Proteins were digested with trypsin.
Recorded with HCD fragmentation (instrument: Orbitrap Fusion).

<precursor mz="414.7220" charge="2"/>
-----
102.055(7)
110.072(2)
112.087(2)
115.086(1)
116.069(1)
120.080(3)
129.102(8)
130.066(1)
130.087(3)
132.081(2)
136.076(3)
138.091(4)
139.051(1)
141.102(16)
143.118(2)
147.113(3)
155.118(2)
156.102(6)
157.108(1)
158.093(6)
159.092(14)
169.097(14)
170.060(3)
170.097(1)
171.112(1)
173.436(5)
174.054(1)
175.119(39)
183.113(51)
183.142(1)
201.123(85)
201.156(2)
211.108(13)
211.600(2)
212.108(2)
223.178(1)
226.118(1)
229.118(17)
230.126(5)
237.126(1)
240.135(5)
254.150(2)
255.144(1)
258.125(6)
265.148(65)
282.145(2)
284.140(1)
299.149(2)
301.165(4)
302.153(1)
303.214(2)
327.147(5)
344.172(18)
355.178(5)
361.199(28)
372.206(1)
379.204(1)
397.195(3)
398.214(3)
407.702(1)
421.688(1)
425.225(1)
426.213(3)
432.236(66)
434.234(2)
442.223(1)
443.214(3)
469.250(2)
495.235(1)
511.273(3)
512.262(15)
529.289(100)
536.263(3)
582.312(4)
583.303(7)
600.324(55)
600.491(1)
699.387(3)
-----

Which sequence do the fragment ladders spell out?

The 2+ precursor at m/z 414.7220 corresponds to a neutral mass of 827.429 Da.

Start at 19.018 (water plus a proton) and follow the y series from the C-terminus:
y1 175.119: +156.101 = R
y2 361.199: +186.080 = W
y3 432.236: +71.037 = A
y4 529.289: +97.053 = P
y5 600.324: +71.035 = A
MH+ - last y ion: 228.11 = tentatively D + L/I, or E + V, or M + P, order unknown

Sequence with mass gaps: [228.11]APAWR.

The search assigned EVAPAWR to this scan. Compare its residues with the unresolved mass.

The gap of 228.11 is EV, calculated 228.111.
Total: 827.429 Da calculated, 827.429 Da from the precursor.

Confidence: 99%
Fragment annotation: 175.119 = y1; 361.199 = y2; 432.236 = y3; 529.289 = y4; 265.148 = y4(2+); 600.324 = y5; 229.118 = b2; 157.108 = y1-H2O; 158.093 = y1-NH3; 344.172 = y2-NH3; 512.262 = y4-NH3; 583.303 = y5-NH3; 211.108 = b2-H2O; 282.145 = b3-H2O; 102.055 = a1; 201.123 = a2; 141.102 = int(AP-CO); 143.118 = int(VA-CO); 169.097 = int(AP); 171.112 = int(VA); 240.135 = int(APA); 258.125 = int(AW); 355.178 = int(PAW); 426.213 = int(APAW); 112.087 = imm. R-NH3; 159.092 = imm. W